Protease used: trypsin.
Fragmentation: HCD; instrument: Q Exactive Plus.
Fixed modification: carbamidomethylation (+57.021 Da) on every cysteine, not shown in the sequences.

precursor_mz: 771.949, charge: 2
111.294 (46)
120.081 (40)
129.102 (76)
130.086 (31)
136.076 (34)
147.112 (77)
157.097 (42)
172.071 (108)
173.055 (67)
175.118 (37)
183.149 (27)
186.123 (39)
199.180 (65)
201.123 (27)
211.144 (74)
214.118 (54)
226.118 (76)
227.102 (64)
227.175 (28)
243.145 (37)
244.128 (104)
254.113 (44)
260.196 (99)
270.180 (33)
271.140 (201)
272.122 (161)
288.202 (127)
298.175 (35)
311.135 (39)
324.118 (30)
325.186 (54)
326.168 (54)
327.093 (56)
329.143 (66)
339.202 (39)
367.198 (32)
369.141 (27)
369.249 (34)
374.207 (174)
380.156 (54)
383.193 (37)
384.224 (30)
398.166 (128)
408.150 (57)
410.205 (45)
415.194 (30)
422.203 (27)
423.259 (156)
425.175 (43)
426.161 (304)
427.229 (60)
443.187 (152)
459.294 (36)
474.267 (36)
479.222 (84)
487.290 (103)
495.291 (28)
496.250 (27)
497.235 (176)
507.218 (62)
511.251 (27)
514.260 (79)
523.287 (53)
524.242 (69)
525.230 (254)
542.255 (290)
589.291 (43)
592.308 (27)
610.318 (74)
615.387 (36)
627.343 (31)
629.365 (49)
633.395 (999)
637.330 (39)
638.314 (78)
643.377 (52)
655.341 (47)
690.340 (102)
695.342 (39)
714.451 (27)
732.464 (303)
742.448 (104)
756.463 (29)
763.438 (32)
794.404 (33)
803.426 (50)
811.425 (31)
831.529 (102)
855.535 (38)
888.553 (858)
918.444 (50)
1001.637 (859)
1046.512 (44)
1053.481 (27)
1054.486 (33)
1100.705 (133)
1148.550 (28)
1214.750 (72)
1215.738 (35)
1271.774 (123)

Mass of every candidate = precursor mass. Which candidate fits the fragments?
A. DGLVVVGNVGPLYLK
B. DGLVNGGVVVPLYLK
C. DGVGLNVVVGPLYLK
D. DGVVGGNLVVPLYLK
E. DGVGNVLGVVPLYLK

The peptide is DGVGNVLGVVPLYLK (E). Count the b and y ions that match: 5 for A, 8 for B, 11 for C, 10 for D and 18 for E.

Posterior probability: 0.99
Peak assignments: 129.10 = y1-H2O, 130.09 = y1-NH3, 136.08 = imm Y, 147.11 = y1, 157.10 = int. GV, 172.07 = int. GN, 173.06 = b2, 183.15 = int. PL-CO, 186.12 = int. NV-CO, 211.14 = int. PL, 214.12 = int. NV, 244.13 = a3, 254.11 = b3-H2O, 260.20 = y2, 270.18 = int. VLG, 271.14 = int. VGN, 272.12 = b3, 311.14 = b4-H2O, 329.14 = b4, 369.25 = int. VLGV, 374.21 = int. PLY, 384.22 = int. GNVL, 415.19 = a5, 423.26 = y3, 425.18 = b5-H2O, 426.16 = b5-NH3, 443.19 = b5, 487.29 = int. PLYL, 514.26 = a6, 524.24 = b6-H2O, 525.23 = b6-NH3, 542.26 = b6, 627.34 = a7, 633.40 = y5, 637.33 = b7-H2O, 638.31 = b7-NH3, 655.34 = b7, 732.46 = y6, 763.44 = parent-NH3^2+, 794.40 = b9-NH3, 811.43 = b9, 831.53 = y7, 888.55 = y8, 1001.64 = y9, 1100.71 = y10, 1214.75 = y11, 1271.77 = y12
Likely also present: LLGASFFDSDLTGADLTDADLR, 3+, precursor 771.71. Ions: 175.12 = y1, 227.18 = b2, 288.20 = y2, 474.27 = y4, 589.29 = y5, 690.34 = y6, 803.43 = y7, 918.44 = y8, 1046.51 = y10, 1053.48 = b10